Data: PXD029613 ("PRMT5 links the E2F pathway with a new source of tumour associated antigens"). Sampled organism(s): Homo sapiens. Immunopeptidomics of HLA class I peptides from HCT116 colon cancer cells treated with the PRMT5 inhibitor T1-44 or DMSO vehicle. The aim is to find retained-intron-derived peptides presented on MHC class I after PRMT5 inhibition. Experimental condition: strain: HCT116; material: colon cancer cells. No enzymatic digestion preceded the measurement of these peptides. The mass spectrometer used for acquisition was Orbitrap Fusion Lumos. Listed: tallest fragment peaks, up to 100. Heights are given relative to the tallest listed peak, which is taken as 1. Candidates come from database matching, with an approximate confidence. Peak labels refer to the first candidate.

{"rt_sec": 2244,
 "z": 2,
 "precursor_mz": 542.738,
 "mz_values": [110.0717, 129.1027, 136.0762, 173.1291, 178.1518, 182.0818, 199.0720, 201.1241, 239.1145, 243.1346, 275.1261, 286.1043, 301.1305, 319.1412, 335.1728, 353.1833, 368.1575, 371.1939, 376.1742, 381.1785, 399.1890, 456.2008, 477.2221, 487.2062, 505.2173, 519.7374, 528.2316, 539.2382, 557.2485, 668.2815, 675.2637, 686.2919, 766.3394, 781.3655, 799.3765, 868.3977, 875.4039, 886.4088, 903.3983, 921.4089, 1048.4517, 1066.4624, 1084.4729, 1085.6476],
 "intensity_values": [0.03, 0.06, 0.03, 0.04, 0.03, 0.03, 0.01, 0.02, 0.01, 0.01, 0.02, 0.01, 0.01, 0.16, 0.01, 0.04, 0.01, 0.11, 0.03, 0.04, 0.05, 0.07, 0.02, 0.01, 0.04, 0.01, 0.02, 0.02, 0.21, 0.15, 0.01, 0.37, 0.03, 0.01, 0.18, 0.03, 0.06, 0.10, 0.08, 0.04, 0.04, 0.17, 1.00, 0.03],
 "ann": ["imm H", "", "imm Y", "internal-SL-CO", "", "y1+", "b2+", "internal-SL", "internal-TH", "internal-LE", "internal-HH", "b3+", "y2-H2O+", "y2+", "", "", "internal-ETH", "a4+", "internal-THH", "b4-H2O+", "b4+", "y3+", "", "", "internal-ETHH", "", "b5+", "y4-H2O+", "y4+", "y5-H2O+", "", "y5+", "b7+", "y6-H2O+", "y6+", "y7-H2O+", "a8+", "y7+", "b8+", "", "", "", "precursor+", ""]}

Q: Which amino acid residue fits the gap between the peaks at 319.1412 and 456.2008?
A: That is a gap of 137.0596, so it matches histidine (H) (residue mass 137.0589).

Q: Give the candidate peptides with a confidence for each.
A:
1. [-17.0265]-QSSLETHHY - confident

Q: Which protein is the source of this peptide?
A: Transmembrane protein 106C (TMEM106C, Q9BVX2), residues 232 to 240.

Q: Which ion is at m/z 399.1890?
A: Peak m/z 399.1890 -> b4+: the first 4 residues (QSSL), charge 1+.

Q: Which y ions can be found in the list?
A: y1, y2, y3, y4, y5, y6 and y7.